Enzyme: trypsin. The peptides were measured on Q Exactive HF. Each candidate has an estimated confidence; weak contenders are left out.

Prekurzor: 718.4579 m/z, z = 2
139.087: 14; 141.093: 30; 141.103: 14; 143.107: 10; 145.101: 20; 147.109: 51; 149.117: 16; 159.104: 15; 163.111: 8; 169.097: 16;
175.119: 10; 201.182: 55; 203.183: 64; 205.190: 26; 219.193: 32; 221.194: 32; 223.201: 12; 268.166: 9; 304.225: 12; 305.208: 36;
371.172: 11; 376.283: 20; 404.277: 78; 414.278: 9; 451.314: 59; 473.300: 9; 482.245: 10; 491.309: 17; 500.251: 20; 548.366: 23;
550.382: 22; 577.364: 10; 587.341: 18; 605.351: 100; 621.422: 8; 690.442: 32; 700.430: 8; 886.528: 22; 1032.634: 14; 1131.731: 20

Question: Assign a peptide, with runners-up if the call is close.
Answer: (itraq8)-VSNLPAVK(itraq8) [very high, 99%]

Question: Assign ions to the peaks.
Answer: y1 = 451.314; y2 = 550.382; y3 = 621.422; y6++ = 473.300; y7 = 1032.634; b1 = 404.277; b2 = 491.309; b3 = 605.351; b6 = 886.528; b3-H2O = 587.341; b4-H2O = 700.430; a1 = 376.283; a3 = 577.364; tag ion = 305.208